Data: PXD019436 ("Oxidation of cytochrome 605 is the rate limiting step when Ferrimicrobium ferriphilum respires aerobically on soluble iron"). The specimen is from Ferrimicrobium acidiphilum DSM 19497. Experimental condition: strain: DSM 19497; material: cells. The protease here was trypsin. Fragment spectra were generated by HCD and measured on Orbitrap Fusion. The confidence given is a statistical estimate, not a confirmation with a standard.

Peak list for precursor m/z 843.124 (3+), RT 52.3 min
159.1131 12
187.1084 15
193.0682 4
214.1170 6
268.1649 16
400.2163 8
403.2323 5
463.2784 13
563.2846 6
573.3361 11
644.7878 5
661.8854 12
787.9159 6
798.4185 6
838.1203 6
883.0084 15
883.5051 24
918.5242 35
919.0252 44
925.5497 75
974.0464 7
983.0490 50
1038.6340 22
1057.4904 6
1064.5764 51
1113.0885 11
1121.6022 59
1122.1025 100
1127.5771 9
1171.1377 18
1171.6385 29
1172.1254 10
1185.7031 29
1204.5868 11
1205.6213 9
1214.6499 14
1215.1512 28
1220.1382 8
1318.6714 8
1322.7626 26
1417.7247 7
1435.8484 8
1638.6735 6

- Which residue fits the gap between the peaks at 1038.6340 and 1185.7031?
  The spacing comes out at 147.0691. That corresponds to phenylalanine (F), residue mass 147.0684.

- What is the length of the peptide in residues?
  23 residues.

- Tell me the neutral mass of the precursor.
  Using (m/z − 1.00728) × 3, the mass is 2526.350 Da.

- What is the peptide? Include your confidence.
  VSVNYEASELIHFLPAALGLLDR
P(correct): 99%

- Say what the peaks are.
  - a2+, 159.1131
- b2+, 187.1084
- b3-H2O+, 268.1649
- b4+, 400.2163
- y3+, 403.2323
- y9++, 463.2784
- b5+, 563.2846
- y5+, 573.3361
- y12++, 661.8854
- y16++, 883.0084
- y16++ isotope, 883.5051
- y17++, 918.5242
- y17++ isotope, 919.0252
- y9+, 925.5497
- y18-H2O++, 974.0464
- y18++, 983.0490
- y10+, 1038.6340
- y19++, 1064.5764
- y20-NH3++, 1113.0885
- y20++, 1121.6022
- y20++ isotope, 1122.1025
- y21++, 1171.1377
- y21++ isotope, 1171.6385
- y11+, 1185.7031
- y22++, 1214.6499
- y22++ isotope, 1215.1512
- y12+, 1322.7626
- y13+, 1435.8484

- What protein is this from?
  Ribosomal RNA small subunit methyltransferase H (rsmH, A0A0D8FU39), residues 240 to 262.